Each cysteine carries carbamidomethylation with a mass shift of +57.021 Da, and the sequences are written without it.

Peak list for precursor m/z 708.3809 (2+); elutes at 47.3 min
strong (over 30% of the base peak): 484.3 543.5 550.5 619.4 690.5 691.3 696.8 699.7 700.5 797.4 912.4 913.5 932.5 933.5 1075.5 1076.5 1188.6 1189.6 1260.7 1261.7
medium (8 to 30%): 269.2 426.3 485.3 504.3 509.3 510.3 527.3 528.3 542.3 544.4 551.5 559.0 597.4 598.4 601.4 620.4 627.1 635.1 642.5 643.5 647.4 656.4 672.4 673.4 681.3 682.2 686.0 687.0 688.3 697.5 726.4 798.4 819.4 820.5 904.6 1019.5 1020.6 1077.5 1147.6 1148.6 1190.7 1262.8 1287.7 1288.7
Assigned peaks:
- 269.2: y2
- 484.3: y4
- 597.4: y5
- 726.4: y6
- 797.4: y7
- 912.4: y8
- 1075.5: y9
- 1188.6: y10
- 1287.7: y11
- 504.3: b4
- 619.4: b5
- 690.5: b6
- 819.4: b7
- 932.5: b8
- 1019.5: b9
- 1147.6: b10
- 1260.7: b11
- 601.4: b5-H2O
- 672.4: b6-H2O
- 673.4: b6-NH3
- 904.6: a8
- 699.7: p-H2O^2
- 485.3: y4+i
- 598.4: y5+i
- 620.4: b5+i
- 798.4: y7+i
- 820.5: b7+i
- 1020.6: b9+i
- 1076.5: y9+i
Peptide: KVLYDAEISQIH
ID confidence: 0.99
Formula: C64H102N16O20
Theoretical neutral mass: 1414.7456 Da
Mass error: +1.1 ppm
Cleavages seen: 11 of 11
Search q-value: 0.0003
From protein: Keratin, type II cytoskeletal 2 epidermal (KRT2, P35908)
Protein positions: 314-325
Protein's organism: Homo sapiens
Order not shown by the fragments: none

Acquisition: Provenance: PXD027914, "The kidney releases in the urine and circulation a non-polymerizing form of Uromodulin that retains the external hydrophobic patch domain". Sample: Homo sapiens. Conditions of this sample: method: Orbitrap Fusion Lumos, chymotrypsin digest, CID. The proteins had been digested by chymotrypsin. Peptide fragmentation: CID. Fragment m/z values are accurate only to about 0.5.